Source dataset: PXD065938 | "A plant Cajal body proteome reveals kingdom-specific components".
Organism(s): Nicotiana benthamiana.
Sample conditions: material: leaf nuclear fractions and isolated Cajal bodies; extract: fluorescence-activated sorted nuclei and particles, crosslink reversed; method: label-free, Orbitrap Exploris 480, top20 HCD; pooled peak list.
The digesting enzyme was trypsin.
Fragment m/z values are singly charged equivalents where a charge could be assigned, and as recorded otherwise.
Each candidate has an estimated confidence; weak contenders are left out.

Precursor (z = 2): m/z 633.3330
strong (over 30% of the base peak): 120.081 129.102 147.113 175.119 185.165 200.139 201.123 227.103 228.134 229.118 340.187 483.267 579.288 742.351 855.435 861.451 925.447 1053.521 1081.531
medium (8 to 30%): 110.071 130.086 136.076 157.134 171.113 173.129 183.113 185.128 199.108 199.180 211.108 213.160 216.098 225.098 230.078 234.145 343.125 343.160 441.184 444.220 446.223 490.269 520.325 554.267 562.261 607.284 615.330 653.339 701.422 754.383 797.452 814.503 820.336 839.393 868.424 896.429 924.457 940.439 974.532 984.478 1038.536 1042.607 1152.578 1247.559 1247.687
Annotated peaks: y1-H2O at 129.102; y1-NH3 at 130.086; y1 at 147.113; a2 at 200.139; b2-NH3 at 211.108; b2 at 228.134; y3 at 441.184; y4-CH4SO at 490.269; y4 at 554.267; y5 at 653.339; y6 at 754.383; y8-CH4SO at 861.451; y7 at 868.424; y8 at 925.447; y9-CH4SO at 974.532; y9 at 1038.536; y10 at 1152.578
Putative peptide: INLGNTVLM[+15.9949]M[+15.9949]K, 99%
Formula: C53H96N14O17S2 | Theoretical neutral mass: 1264.6519 Da | Mass error: -0.4 ppm | Cleavages seen: 9 of 10 | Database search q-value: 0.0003 | Measured neutral mass: 1264.651 Da | Stretches of unproven order: none